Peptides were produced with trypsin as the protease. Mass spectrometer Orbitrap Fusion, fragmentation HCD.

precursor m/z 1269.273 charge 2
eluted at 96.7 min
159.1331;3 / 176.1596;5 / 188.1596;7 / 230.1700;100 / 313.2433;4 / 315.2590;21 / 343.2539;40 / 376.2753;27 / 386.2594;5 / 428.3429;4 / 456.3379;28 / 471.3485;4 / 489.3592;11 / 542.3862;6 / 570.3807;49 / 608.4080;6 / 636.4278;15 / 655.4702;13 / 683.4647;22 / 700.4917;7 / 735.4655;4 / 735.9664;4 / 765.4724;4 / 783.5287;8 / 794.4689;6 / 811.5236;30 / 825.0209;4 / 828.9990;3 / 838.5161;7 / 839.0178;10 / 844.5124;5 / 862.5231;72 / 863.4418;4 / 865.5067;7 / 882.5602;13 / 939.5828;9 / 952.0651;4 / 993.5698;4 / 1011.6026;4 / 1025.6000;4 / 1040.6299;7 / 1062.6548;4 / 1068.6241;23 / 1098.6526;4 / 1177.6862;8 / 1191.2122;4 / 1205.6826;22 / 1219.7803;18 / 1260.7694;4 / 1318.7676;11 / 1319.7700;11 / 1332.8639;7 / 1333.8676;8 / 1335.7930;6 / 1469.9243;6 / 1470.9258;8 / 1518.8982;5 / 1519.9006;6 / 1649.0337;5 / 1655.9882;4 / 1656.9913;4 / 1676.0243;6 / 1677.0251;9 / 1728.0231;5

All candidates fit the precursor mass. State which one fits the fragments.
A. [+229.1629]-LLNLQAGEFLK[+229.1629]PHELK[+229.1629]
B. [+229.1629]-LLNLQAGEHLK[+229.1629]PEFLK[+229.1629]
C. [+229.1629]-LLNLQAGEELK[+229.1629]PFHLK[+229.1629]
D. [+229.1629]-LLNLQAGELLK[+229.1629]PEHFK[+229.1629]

B, which is [+229.1629]-LLNLQAGEHLK[+229.1629]PEFLK[+229.1629].

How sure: confident
Peak assignments:
- cleaved tag, 230.1700
- a1, 315.2590
- b1, 343.2539
- y1, 376.2753
- a2, 428.3429
- b2, 456.3379
- y2-18, 471.3485
- y2, 489.3592
- a3, 542.3862
- b3, 570.3807
- int. HLK[+229.1629], 608.4080
- y3, 636.4278
- a4, 655.4702
- b4, 683.4647
- y8^2, 735.4655
- y8^2 M+1, 735.9664
- y4, 765.4724
- a5, 783.5287
- b5, 811.5236
- b11^2, 838.5161
- b11^2 M+1, 839.0178
- y5-18, 844.5124
- y5, 862.5231
- b6, 882.5602
- b7, 939.5828
- a8, 1040.6299
- b8, 1068.6241
- a9, 1177.6862
- b9, 1205.6826
- y6, 1219.7803
- prec-17^2, 1260.7694
- b10, 1318.7676
- b10 M+1, 1319.7700
- y7, 1332.8639
- y7 M+1, 1333.8676
- y8, 1469.9243
- y8 M+1, 1470.9258
- y10, 1655.9882
- y10 M+1, 1656.9913
- b11, 1676.0243
- b11 M+1, 1677.0251